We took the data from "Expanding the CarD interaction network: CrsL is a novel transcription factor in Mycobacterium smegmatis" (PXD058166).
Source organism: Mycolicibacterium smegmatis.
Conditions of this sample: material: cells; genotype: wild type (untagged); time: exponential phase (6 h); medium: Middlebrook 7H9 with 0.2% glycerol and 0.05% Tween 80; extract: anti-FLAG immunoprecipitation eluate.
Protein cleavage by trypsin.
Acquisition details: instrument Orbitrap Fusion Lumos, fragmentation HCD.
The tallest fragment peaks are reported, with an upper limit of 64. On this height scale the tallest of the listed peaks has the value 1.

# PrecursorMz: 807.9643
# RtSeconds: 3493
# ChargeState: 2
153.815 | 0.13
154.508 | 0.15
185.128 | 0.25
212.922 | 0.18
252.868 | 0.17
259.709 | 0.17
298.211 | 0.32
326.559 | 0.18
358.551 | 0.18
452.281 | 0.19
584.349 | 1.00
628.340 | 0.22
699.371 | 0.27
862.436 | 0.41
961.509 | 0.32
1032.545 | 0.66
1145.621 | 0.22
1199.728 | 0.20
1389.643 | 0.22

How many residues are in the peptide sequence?
The peptide has 15 residues.

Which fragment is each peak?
[(584.35, "y5"), (699.37, "y6"), (862.44, "y7"), (961.51, "y8"), (1032.55, "y9"), (1145.62, "y10"), (185.13, "b2"), (298.21, "b3"), (452.28, "b5-H2O")]

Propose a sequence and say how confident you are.
IALATLAVYDPQALR (confident, 99%)

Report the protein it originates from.
Holliday junction branch migration complex subunit RuvA (ruvA, A0QWH5), residues 84 to 98.

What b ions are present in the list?
b2 and b3.